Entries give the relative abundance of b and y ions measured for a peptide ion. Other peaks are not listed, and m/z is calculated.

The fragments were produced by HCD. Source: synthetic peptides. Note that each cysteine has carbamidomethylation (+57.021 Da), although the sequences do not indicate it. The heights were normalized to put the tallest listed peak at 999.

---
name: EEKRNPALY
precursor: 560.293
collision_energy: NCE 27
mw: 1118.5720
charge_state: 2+
x: [182.0812, 259.0925, 295.1652, 413.2143, 431.2507, 463.2551, 469.7563, 495.7720, 543.2885, 657.3315, 733.3992, 825.4213, 861.4941, 938.5054]
rel: [345, 76, 403, 204, 418, 101, 999, 169, 58, 167, 66, 373, 67, 139]
ann: ["y1", "b2", "y2", "b7++", "y7++", "y4", "b8++", "y8++", "b4", "b5", "y6", "b7", "y7", "b8"]

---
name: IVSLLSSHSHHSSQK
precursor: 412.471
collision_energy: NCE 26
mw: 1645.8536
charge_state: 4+
x: [147.1128, 213.1598, 293.6508, 300.1918, 449.2354, 449.8970, 474.2257, 478.9077, 511.9305, 517.7418, 561.2578, 586.2944, 617.7998, 674.3419, 717.8578, 723.3533, 810.3853]
rel: [62, 131, 60, 30, 71, 58, 85, 126, 52, 159, 621, 30, 999, 254, 223, 63, 70]
ann: ["y1", "b2", "y5++", "b3", "y4", "y12+++", "y8++", "y13+++", "y14+++", "y9++", "y10++", "y5", "y11++", "y12++", "y13++", "y6", "y7"]

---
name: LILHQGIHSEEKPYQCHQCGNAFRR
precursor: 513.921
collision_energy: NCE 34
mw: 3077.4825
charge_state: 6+
x: [175.1190, 227.1754, 239.6479, 275.1664, 360.6986, 382.5175, 435.8611, 440.7140, 456.7743, 477.3184, 478.5473, 504.7433, 532.9017, 565.2527, 573.2727, 607.9510, 629.3329, 650.9652, 653.2880, 662.3984, 693.9794, 717.3173, 722.9901, 768.6763, 798.8490, 825.3782, 847.3754, 911.4229, 1083.9814]
rel: [400, 479, 23, 39, 163, 129, 73, 428, 28, 25, 62, 631, 213, 999, 542, 140, 60, 75, 492, 74, 36, 481, 295, 105, 266, 55, 818, 71, 43]
ann: ["y1", "b2", "y3++", "y4++", "y6++", "y9+++", "y10+++", "y7++", "b8++", "b4", "y11+++", "y8++", "y12+++", "y13+++", "y9++", "y14+++", "b11++", "y15+++", "y10++", "b6", "y16+++", "y11++", "y17+++", "y18+++", "y12++", "y20+++", "y13++", "y14++", "y17++"]

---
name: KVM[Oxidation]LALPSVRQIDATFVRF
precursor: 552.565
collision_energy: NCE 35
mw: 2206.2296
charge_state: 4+
x: [166.0863, 188.1067, 228.1707, 280.1673, 284.6657, 322.1874, 371.2267, 375.2061, 421.2558, 480.2649, 484.7636, 488.2901, 512.6158, 559.3272, 568.3242, 620.3657, 626.8435, 669.3719, 672.4113, 676.3777, 681.3908, 719.8937, 734.4213, 740.4090, 768.4201, 769.9398, 824.9621, 855.4359, 990.5404]
rel: [882, 15, 143, 109, 79, 102, 41, 80, 385, 40, 30, 255, 157, 583, 512, 53, 24, 187, 278, 104, 31, 330, 169, 214, 999, 107, 25, 76, 24]
ann: ["y1", "b3++", "b2", "b5++", "y4++", "y2", "b10+++", "b3", "y3", "y12+++", "y8++", "b4", "y13+++", "b5", "y4", "b11++", "y10++", "y5", "b6", "y11++", "b18+++", "y12++", "b13++", "y6", "y13++", "b14++", "y14++", "y7", "y17++"]

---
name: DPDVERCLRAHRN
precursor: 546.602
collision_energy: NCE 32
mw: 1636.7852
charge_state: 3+
x: [133.0608, 213.0870, 328.1139, 426.2208, 463.7405, 541.7911, 571.2746, 606.3124, 655.8466, 675.3226, 753.3732]
rel: [881, 999, 774, 348, 284, 948, 344, 226, 268, 561, 241]
ann: ["y1", "b2", "b3", "y3", "y7++", "y8++", "b9++", "y9++", "y10++", "b11++", "b12++"]

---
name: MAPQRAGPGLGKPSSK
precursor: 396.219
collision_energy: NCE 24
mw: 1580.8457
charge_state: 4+
x: [147.1128, 203.0849, 209.6185, 234.1448, 302.1767, 321.1768, 418.2296, 428.2457, 435.7558, 460.5966, 464.2665, 484.2757, 499.7851, 577.8356, 603.3461, 641.8649, 690.3913, 716.4301, 773.4516]
rel: [24, 83, 19, 8, 5, 5, 79, 17, 15, 999, 4, 290, 6, 17, 38, 40, 12, 7, 7]
ann: ["y1", "b2", "y4++", "y2", "y6++", "y3", "y4", "y13+++", "y9++", "y14+++", "y10++", "y15+++", "y11++", "y12++", "y6", "y13++", "y14++", "y7", "y8"]

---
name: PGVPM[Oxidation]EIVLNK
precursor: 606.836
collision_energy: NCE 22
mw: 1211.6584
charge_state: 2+
x: [147.1128, 155.0815, 254.1499, 261.1557, 374.2398, 480.2652, 740.3647, 839.4332, 959.5230]
rel: [108, 289, 823, 206, 96, 454, 72, 182, 999]
ann: ["y1", "b2", "b3", "y2", "y3", "y8++", "b7", "b8", "y8"]

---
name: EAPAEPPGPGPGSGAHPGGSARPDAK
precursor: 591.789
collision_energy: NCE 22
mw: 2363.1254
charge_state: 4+
x: [147.1128, 218.1499, 298.1397, 369.1768, 372.7036, 401.2143, 407.5425, 478.2514, 487.9113, 498.2195, 539.2693, 546.7809, 558.2765, 582.2994, 590.6274, 595.2722, 610.8102, 654.3262, 682.8369, 689.6716, 692.3250, 705.3259, 716.3349, 731.3633, 744.3999, 749.3464, 759.8740, 782.3630, 801.4213, 808.4004, 810.8737, 836.9111, 885.4375, 903.4207, 955.4955]
rel: [2, 48, 106, 12, 3, 4, 2, 22, 143, 4, 444, 6, 13, 6, 999, 416, 24, 18, 24, 64, 5, 5, 59, 229, 6, 131, 75, 10, 8, 92, 3, 41, 30, 29, 3]
ann: ["y1", "y2", "b3", "b4", "y7++", "y8++", "y13+++", "y10++", "y16+++", "b5", "y18+++", "y11++", "y19+++", "y12++", "y20+++", "b6", "y13++", "y14++", "y15++", "y23+++", "b7", "b16++", "b24+++", "y16++", "y7", "b8", "y17++", "b18++", "y8", "y18++", "b19++", "y19++", "y20++", "b10", "y10"]

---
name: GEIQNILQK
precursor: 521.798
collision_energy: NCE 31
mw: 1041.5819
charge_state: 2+
x: [147.1128, 187.0713, 275.1714, 300.1554, 372.2242, 388.2554, 428.7662, 501.3395, 542.2569, 615.3824, 655.3409, 743.4410, 856.5251]
rel: [656, 809, 599, 184, 48, 720, 180, 271, 50, 999, 71, 785, 526]
ann: ["y1", "b2", "y2", "b3", "y6++", "y3", "y7++", "y4", "b5", "y5", "b6", "y6", "y7"]

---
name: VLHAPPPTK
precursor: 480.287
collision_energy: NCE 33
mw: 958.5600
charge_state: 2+
x: [147.1128, 213.1598, 248.1605, 259.6579, 308.1843, 345.2133, 350.2187, 356.7107, 374.2110, 421.2558, 430.7531, 442.2660, 518.3085, 539.3188, 610.3559, 615.3613, 747.4148, 813.4617, 860.4988]
rel: [176, 38, 55, 36, 115, 146, 398, 10, 674, 130, 113, 404, 82, 999, 402, 34, 115, 13, 15]
ann: ["y1", "b2", "y2", "b5++", "b6++", "y3", "b3", "b7++", "y7++", "b4", "y8++", "y4", "b5", "y5", "y6", "b6", "y7", "b8", "y8"]